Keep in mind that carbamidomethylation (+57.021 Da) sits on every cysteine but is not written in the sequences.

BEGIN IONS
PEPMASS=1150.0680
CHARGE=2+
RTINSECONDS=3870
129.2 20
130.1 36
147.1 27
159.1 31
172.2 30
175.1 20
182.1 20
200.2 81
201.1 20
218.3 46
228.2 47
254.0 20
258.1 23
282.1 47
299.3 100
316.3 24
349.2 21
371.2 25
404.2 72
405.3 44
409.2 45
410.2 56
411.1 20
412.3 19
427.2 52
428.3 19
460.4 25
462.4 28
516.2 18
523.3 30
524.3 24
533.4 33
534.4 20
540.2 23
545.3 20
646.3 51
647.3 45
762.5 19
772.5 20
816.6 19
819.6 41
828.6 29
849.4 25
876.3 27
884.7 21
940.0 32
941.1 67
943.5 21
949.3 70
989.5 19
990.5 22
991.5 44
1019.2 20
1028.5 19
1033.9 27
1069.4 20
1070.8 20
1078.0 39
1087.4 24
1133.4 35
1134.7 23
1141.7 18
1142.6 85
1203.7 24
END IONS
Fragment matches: y1-H2O = 129.2 | y1 = 147.1 | Imm-W = 159.1 | a2 = 172.2 | b2-H2O = 182.1 | b2 = 200.2 | y2 = 218.3 | b3 = 299.3 | y3 = 404.2 | b4-H2O = 409.2 | b4-NH3 = 410.2 | b4-NH3 isotope = 411.1 | b4 = 427.2 | b4 isotope = 428.3 | y4-NH3 = 516.2 | b5-NH3 = 523.3 | y4 = 533.4 | b5 = 540.2 | y5 = 646.3 | y8 = 989.5
Sequence: QAVQIEQHYGRPMDIEWAK (near certain)
PTMs: none | Formula: C102H155N29O30S | Monoisotopic mass: 2298.1215 Da | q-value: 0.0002 | Stretches of unproven order: Q1-A2, E6-R11, P12-D14

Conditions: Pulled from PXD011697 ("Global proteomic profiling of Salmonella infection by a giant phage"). Sample details: organism: Salmonella enterica serovar Typhimurium; material: cells; medium: M9CA medium with glucose. Proteins were cut into peptides with trypsin. For these measurements the instrument was Orbitrap Fusion Lumos. Low-resolution MS/MS; allow 0.5 m/z on fragment masses.